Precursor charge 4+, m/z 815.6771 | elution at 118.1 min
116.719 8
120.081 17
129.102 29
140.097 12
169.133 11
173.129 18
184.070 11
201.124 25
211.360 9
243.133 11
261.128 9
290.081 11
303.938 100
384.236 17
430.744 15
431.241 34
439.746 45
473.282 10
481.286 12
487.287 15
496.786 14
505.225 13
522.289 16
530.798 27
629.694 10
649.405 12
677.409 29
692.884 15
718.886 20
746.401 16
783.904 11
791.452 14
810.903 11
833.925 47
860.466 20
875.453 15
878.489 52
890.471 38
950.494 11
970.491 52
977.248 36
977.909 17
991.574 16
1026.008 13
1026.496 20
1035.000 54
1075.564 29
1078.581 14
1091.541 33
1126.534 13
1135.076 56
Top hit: LRNPPVNSLSLEC(cam)LTEFTISLEKLENDK
Chance of being right: 0.99
Not ruled out: none
PTMs: carbamidomethylation on C13
Explained intensity: 69%
Backbone bonds with an ion: 16 of 27
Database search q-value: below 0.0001
Neutral mass: 3258.679 Da
Annotation:
505.225: y4
746.401: y6
875.453: y7
1075.564: y9
718.886: y12^2
833.925: y14^2
890.471: y15^2
970.491: y16^2
1035.000: y17^2
1091.541: y18^2
1135.076: y19^2
384.236: b3
481.286: b4
677.409: b6
791.452: b7
878.489: b8
439.746: b8^2
991.574: b9
1078.581: b10
129.102: y1-H2O
1026.008: y17-H2O^2
1026.496: y17-NH3^2
1126.534: y19-NH3^2
860.466: b8-H2O
430.744: b8-H2O^2
487.287: b9-H2O^2
530.798: b10-H2O^2
173.129: int SL-CO
201.124: int SL
243.133: int LE
290.081: int EC(cam)
120.081: F immonium

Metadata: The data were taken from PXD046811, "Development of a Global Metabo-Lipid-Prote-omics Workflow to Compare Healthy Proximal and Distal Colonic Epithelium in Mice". This sample is of Mus musculus origin. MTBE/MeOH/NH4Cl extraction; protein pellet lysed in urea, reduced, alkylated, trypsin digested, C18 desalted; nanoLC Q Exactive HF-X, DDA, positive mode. Sample details: genotype: wild type; health: healthy. Protein cleavage by trypsin. Peptides were fragmented with HCD and the spectra were recorded on Q Exactive HF-X.